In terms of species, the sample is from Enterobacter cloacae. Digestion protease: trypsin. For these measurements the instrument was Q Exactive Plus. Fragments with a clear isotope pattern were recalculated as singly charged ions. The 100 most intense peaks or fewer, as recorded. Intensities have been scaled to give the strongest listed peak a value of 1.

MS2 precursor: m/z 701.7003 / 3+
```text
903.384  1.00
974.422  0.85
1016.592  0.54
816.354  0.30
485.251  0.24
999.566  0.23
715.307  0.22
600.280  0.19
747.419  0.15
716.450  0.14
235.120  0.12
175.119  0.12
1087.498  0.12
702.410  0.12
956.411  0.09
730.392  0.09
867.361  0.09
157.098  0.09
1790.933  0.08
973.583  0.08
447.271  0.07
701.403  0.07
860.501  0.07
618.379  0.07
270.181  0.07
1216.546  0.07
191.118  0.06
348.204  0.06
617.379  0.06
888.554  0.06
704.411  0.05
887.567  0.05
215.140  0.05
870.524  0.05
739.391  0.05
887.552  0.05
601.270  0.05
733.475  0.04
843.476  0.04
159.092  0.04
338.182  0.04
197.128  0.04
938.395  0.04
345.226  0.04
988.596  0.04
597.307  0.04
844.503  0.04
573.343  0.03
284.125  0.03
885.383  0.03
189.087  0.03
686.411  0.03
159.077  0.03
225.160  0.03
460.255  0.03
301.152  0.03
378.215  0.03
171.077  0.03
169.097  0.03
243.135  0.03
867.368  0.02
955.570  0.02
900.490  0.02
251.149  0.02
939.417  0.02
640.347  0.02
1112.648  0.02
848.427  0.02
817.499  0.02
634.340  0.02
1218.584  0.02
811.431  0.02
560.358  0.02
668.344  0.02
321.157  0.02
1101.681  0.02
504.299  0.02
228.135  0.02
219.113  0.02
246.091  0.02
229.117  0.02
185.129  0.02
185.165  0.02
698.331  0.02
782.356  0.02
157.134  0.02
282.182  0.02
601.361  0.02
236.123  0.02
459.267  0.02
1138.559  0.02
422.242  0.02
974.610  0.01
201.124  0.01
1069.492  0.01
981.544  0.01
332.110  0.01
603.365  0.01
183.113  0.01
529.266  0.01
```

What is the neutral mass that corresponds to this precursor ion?
Neutral mass = 3 × (m/z − 1.00728) = 2102.079 Da.

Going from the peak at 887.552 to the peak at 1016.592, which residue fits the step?
The spacing comes out at 129.040. That corresponds to glutamate (E), residue mass 129.043.

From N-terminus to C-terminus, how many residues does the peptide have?
18 residues long.

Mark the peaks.
175.12 [y1 +R], 338.18 [y2 +Y], 485.25 [y3 +F], 600.28 [y4 +D], 715.31 [y5 +D], 816.35 [y6 +T], 903.38 [y7 +S], 974.42 [y8 +A], 1087.50 [y9 +I], 1216.55 [y10 +E], 157.10 [b2 +GV], 270.18 [b3 +I], 504.30 [b5 +PH], 617.38 [b6 +L], 716.45 [b7 +V], 887.55 [b8 +K[Carbamyl]], 1016.59 [b9 +E], 321.16 [y2-NH3], 885.38 [y7-H2O], 956.41 [y8-H2O], 1069.49 [y9-H2O], 870.52 [b8-NH3], 999.57 [b9-NH3], 1112.65 [b10-NH3], 988.60 [a9], 157.13 [int. IA-CO], 159.08 [int. AS], 171.08 [int. ST-H2O], 185.13 [int. IA], 189.09 [int. ST], 215.14 [int. EI-CO], 235.12 [int. PH], 243.14 [int. EI], 251.15 [int. HL], 301.15 [int. K[Carbamyl]E], 332.11 [int. TDD], 348.20 [int. IPH], 447.27 [int. VIPH], 747.42 [int. PHLVK[Carbamyl]E], 236.12 [int. PH 13C]

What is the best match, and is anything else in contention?
- GVIPHLVK[Carbamyl]EIASTDDFYR	90%

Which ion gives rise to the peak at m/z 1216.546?
The ion at m/z 1216.546 is y10, corresponding to the last 10 residues (EIASTDDFYR), charge 1+.